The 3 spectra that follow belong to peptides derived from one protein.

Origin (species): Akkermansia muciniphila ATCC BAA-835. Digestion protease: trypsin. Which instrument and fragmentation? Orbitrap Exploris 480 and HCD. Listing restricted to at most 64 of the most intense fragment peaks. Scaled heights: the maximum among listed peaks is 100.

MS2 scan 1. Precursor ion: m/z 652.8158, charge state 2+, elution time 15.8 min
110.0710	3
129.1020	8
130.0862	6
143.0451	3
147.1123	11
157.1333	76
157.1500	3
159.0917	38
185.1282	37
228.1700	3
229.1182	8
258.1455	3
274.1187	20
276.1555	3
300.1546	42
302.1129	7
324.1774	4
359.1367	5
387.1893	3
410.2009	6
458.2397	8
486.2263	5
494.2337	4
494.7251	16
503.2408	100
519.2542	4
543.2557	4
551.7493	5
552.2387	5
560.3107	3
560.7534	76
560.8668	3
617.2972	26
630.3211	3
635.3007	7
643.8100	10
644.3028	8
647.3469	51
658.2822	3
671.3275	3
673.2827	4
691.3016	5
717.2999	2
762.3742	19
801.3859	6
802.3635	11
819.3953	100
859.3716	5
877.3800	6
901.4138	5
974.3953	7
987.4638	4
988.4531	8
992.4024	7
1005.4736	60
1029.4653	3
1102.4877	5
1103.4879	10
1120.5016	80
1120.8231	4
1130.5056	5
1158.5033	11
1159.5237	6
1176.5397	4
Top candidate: ALDWGDSRQEK
Chance of being right: 0.99
Ions assigned: 147.1123 = y1+ | 276.1555 = y2+ | 560.3107 = y4+ | 647.3469 = y5+ | 324.1774 = y5++ | 762.3742 = y6+ | 819.3953 = y7+ | 410.2009 = y7++ | 1005.4736 = y8+ | 503.2408 = y8++ | 1120.5016 = y9+ | 560.7534 = y9++ | 617.2972 = y10++ | 185.1282 = b2+ | 300.1546 = b3+ | 543.2557 = b5+ | 658.2822 = b6+ | 901.4138 = b8+ | 1029.4653 = b9+ | 129.1020 = y1-H2O+ | 130.0862 = y1-NH3+ | 258.1455 = y2-H2O+ | 387.1893 = y3-NH3+ | 630.3211 = y5-NH3+ | 801.3859 = y7-H2O+ | 802.3635 = y7-NH3+ | 987.4638 = y8-H2O+ | 988.4531 = y8-NH3+ | 494.2337 = y8-H2O++ | 494.7251 = y8-NH3++ | 1102.4877 = y9-H2O+ | 551.7493 = y9-H2O++ | 552.2387 = y9-NH3++ | 157.1333 = a2+ | 643.8100 = precursor-H2O++ | 644.3028 = precursor-NH3++ | 229.1182 = internal-LD | 274.1187 = internal-DW-CO | 302.1129 = internal-DW | 359.1367 = internal-DWG | 159.0917 = Imm-W

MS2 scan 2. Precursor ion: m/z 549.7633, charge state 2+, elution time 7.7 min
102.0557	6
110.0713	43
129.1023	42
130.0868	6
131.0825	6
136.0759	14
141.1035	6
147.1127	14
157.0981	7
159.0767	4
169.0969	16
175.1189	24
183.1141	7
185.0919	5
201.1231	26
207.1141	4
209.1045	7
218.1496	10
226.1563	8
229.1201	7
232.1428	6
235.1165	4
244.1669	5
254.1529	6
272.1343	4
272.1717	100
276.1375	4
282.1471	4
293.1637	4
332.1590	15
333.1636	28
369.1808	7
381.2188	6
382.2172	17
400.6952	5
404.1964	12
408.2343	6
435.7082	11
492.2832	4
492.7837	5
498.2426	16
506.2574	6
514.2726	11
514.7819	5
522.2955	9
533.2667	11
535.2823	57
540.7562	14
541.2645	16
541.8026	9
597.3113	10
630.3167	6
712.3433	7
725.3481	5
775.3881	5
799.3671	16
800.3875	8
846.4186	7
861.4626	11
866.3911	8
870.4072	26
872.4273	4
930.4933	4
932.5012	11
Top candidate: EVASDVHEGR
Chance of being right: 0.99
Ions assigned: 175.1189 = y1+ | 232.1428 = y2+ | 498.2426 = y4+ | 597.3113 = y5+ | 712.3433 = y6+ | 799.3671 = y7+ | 870.4072 = y8+ | 435.7082 = y8++ | 229.1201 = b2+ | 282.1471 = b3-H2O+ | 369.1808 = b4-H2O+ | 102.0557 = a1+ | 201.1231 = a2+ | 540.7562 = precursor-H2O++ | 110.0713 = Imm-H

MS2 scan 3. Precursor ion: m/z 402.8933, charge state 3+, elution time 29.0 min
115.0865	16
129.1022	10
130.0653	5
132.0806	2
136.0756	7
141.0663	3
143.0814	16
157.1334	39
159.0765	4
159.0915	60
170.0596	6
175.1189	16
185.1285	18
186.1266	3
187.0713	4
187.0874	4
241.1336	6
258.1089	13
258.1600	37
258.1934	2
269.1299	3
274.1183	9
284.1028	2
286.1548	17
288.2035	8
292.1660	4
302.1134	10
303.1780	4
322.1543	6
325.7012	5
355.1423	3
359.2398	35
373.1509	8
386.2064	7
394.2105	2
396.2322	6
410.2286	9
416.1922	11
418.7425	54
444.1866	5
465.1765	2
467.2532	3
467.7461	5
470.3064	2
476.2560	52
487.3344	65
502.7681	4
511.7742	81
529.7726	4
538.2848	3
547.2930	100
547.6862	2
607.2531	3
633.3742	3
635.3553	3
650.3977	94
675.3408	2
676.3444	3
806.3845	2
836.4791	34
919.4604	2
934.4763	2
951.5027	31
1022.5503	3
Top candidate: LAADWYKALR
Chance of being right: 0.99
Ions assigned: 175.1189 = y1+ | 288.2035 = y2+ | 359.2398 = y3+ | 487.3344 = y4+ | 650.3977 = y5+ | 325.7012 = y5++ | 836.4791 = y6+ | 418.7425 = y6++ | 951.5027 = y7+ | 476.2560 = y7++ | 1022.5503 = y8+ | 511.7742 = y8++ | 547.2930 = y9++ | 185.1285 = b2+ | 919.4604 = b8+ | 470.3064 = y4-NH3+ | 633.3742 = y5-NH3+ | 410.2286 = y6-NH3++ | 934.4763 = y7-NH3+ | 467.2532 = y7-H2O++ | 467.7461 = y7-NH3++ | 502.7681 = y8-H2O++ | 538.2848 = y9-H2O++ | 157.1334 = a2+ | 115.0865 = internal-AA-CO | 143.0814 = internal-AA | 159.0765 = internal-AD-CO | 187.0713 = internal-AD | 258.1089 = internal-AAD | 274.1183 = internal-DW-CO | 292.1660 = internal-YK | 302.1134 = internal-DW | 373.1509 = internal-ADW | 444.1866 = internal-AADW | 465.1765 = internal-DWY | 136.0756 = Imm-Y | 159.0915 = Imm-W

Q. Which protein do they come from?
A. Alpha-N-acetylglucosaminidase (Amuc_1220, B2URG0).

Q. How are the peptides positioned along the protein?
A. LAADWYKALR (283-292), ALDWGDSRQEK (614-624), EVASDVHEGR (794-803).

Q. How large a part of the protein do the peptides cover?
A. Of 852 residues, they cover 31 (4%).